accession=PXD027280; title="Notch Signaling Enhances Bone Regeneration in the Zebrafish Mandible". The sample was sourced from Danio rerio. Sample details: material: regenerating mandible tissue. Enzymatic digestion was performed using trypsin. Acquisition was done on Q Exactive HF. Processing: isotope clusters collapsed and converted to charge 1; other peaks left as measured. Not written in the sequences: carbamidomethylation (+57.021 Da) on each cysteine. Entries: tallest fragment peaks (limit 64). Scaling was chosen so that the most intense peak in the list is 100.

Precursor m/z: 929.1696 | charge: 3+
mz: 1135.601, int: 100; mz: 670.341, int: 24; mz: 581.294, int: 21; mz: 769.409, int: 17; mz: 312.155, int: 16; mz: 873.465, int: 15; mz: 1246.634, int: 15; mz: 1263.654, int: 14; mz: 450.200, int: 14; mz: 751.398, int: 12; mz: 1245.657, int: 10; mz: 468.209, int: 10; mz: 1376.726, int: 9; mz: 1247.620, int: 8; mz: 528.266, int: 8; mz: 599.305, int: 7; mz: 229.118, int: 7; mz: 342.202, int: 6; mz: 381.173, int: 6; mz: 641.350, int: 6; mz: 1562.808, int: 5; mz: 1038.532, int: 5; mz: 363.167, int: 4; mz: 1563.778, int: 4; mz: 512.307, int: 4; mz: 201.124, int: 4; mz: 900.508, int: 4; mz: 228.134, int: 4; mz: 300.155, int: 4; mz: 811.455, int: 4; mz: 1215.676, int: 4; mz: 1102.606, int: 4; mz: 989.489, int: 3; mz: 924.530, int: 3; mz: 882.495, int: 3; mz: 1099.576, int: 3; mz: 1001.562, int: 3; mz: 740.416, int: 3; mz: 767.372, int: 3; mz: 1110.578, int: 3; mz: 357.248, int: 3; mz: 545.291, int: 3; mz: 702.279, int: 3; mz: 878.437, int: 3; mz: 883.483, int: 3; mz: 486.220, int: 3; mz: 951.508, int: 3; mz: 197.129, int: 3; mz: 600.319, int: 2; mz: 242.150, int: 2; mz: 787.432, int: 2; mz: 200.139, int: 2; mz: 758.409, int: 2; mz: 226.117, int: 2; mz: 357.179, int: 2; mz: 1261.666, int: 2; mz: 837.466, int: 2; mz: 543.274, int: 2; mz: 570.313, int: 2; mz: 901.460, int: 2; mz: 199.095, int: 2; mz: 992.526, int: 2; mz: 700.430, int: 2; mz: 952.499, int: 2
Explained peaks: y7-NH3^2 at 342.202, y7 at 700.430, y9-H2O at 882.495, y9-NH3 at 883.483, y9 at 900.508, y10 at 1001.562, y11 at 1102.606, y12 at 1215.676
Best hit: FNAPSFVGELPQALVLTTEAALQAGLK
ID confidence: 0.60
Could also be: none